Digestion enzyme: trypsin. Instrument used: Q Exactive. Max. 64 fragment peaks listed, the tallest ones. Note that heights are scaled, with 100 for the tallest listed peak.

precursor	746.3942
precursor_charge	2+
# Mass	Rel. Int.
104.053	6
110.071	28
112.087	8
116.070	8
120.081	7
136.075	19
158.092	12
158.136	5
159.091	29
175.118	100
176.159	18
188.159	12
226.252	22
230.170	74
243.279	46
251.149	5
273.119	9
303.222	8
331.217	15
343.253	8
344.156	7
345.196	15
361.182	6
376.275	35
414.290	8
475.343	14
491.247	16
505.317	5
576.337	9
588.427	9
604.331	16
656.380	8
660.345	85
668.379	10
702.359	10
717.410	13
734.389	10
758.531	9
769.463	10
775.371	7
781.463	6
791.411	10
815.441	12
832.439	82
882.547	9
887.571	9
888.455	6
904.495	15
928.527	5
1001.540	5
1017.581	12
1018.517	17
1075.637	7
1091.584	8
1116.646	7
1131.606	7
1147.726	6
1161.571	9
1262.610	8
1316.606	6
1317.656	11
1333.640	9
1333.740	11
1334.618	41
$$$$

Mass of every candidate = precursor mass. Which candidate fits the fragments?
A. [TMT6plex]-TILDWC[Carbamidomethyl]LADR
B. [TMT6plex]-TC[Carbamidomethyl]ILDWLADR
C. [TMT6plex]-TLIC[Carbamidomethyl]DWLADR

(B)
How many b and y ions does each candidate match? 7 for A, 15 for B and 11 for C.

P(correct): 99%
Ions assigned: {"y1+": 175.12, "y3+": 361.18, "y5+": 660.35, "y6+": 775.37, "y7+": 888.46, "y8+": 1001.54, "y9+": 1161.57, "b1+": 331.22, "b2+": 491.25, "b3+": 604.33, "b4+": 717.41, "b5+": 832.44, "b6+": 1018.52, "b7+": 1131.61, "b9+": 1317.66, "y1-NH3+": 158.09, "y2-NH3+": 273.12, "y3-NH3+": 344.16, "a1+": 303.22, "a3+": 576.34, "imm. R-NH3": 112.09, "imm. W": 159.09, "cleaved tag": 230.17}